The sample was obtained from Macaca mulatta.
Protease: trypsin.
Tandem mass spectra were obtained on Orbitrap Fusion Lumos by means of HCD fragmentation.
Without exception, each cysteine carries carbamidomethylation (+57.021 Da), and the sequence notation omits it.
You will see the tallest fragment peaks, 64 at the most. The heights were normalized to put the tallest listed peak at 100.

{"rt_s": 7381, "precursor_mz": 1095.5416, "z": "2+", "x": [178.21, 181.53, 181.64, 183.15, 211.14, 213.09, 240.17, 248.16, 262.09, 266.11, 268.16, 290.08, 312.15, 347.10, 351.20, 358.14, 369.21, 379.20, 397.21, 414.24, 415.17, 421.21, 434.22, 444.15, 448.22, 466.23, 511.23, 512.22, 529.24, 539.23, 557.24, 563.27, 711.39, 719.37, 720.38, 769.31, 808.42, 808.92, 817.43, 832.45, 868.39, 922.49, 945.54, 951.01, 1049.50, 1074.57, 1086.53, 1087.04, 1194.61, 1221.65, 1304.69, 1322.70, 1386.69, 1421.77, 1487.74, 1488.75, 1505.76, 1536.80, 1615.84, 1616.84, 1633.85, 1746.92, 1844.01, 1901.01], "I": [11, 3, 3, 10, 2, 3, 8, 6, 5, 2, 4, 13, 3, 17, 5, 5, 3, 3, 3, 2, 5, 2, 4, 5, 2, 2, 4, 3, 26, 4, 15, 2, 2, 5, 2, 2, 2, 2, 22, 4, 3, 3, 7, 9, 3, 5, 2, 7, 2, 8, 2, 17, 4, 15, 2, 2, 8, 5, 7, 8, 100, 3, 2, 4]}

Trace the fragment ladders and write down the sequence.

The 2+ precursor at m/z 1095.5416 corresponds to a neutral mass of 2189.069 Da.

y ions, from the C-terminus, starting at water plus a proton (19.018):
y2 248.16: +229.14 = perhaps K + T (order unknown)
y 434.22: +186.06 = perhaps W, or A + D, or E + G (order unknown)
y 563.27: +129.05 = E
y 719.37: +156.10 = R
y 832.45: +113.08 = L/I
y 945.54: +113.09 = L/I
y 1074.57: +129.03 = E
y 1221.65: +147.08 = F
y 1322.70: +101.05 = T
y 1421.77: +99.07 = V
y 1536.80: +115.03 = D
y 1633.85: +97.05 = P
y 1746.92: +113.07 = L/I
y 1901.01: +154.09 = perhaps G + P (order unknown)
Whole peptide (MH+) minus the last y ion: 289.07 = perhaps C(+57.02) + E (order unknown)

b series, read from the N-terminus, beginning at a proton (1.007):
b2 290.08: +289.07 = perhaps C(+57.02) + E (order unknown)
b3 347.10: +57.02 = G
b4 444.15: +97.05 = P
b5 557.24: +113.09 = L/I
b7 769.31: +212.07 = perhaps D + P (order unknown)
b8 868.39: +99.08 = V

Sequence with mass gaps: [289.07 Da]GPLPDVTFELLRE[186.06 Da][229.14 Da]. Read L as L or I.

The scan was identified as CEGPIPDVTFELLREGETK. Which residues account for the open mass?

- C[Carbamidomethyl]E: calculated 289.073, observed 289.07
- GE: calculated 186.064, observed 186.06
- TK: calculated 229.143, observed 229.14
Its calculated mass is 2189.067 Da, and the precursor gives 2189.069.

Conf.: very high
Fragment matches:
mz,ion
183.15,internal-PI-CO
211.14,internal-PI
213.09,internal-PD
248.16,y2
262.09,a2
268.16,internal-GPI
290.08,b2
312.15,internal-PDV
347.10,b3
397.21,internal-EGPI
434.22,y4
444.15,b4
529.24,a5
539.23,b5-H2O
557.24,b5
563.27,y5
711.39,y12^2
719.37,y6
769.31,b7
808.42,y14-H2O^2
808.92,y14-NH3^2
817.43,y14^2
832.45,y7
868.39,b8
922.49,y16^2
945.54,y8
951.01,y17^2
1074.57,y9
1086.53,prec-H2O^2
1087.04,prec-NH3^2
1221.65,y10
1304.69,y11-H2O
1322.70,y11
1421.77,y12
1536.80,y13
1615.84,y14-H2O
1616.84,y14-NH3
1633.85,y14
1746.92,y15
1844.01,y16
1901.01,y17